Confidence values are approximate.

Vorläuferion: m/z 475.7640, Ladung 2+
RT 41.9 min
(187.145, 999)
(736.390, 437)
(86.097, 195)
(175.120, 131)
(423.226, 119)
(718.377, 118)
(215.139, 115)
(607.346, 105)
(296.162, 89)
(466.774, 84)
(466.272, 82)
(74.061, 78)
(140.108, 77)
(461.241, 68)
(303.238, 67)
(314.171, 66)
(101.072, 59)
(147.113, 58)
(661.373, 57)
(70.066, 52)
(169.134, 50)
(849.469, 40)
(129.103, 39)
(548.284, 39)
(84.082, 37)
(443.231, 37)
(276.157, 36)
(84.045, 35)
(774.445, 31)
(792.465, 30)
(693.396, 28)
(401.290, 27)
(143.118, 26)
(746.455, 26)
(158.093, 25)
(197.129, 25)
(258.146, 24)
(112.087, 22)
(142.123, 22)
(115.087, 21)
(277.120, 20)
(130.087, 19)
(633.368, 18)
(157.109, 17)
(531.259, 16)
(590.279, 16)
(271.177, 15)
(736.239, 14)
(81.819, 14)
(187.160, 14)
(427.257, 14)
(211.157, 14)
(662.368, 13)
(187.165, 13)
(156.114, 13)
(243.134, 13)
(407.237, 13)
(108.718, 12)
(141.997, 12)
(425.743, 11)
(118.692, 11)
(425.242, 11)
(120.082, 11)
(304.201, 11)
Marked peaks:
| m/z | ion |
|---|---|
| 147.113 | y1 |
| 276.157 | y2 |
| 423.226 | y3 |
| 607.346 | y4 |
| 736.390 | y5 |
| 849.469 | y6 |
| 425.242 | y6++ |
| 215.139 | b2 |
| 129.103 | y1-H2O |
| 130.087 | y1-NH3 |
| 258.146 | y2-H2O |
| 718.377 | y5-H2O |
| 197.129 | b2-H2O |
| 74.061 | a1 |
| 187.145 | a2 |
| 243.134 | internal IE |
| 277.120 | internal FE |
| 296.162 | internal EK(prop)-H2O |
| 314.171 | internal EK(prop) |
| 427.257 | internal IEK(prop) |
| 443.231 | internal EK(prop)F-H2O |
| 461.241 | internal EK(prop)F |
| 84.045 | imm(E-H2O) |
| 84.082 | imm(K-NH3) |
| 86.097 | imm(L/I) |
| 120.082 | imm(F) |
| 425.743 | y6++ isotope |
Top candidate: TIEK(prop)FEK (90%)
Elemental formula: C44H71N9O14
Precursor error: +1.5 ppm
Intensity explained: 70%
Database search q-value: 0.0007
Precursor neutral mass: 949.513 Da

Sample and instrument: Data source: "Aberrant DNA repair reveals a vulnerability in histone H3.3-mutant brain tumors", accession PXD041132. The sample analysed here came from Homo sapiens. Sample details: strain: U2OS; material: cells (histone gel bands from total extract). The proteins had been digested by trypsin. Data were collected with HCD fragmentation on Q Exactive HF.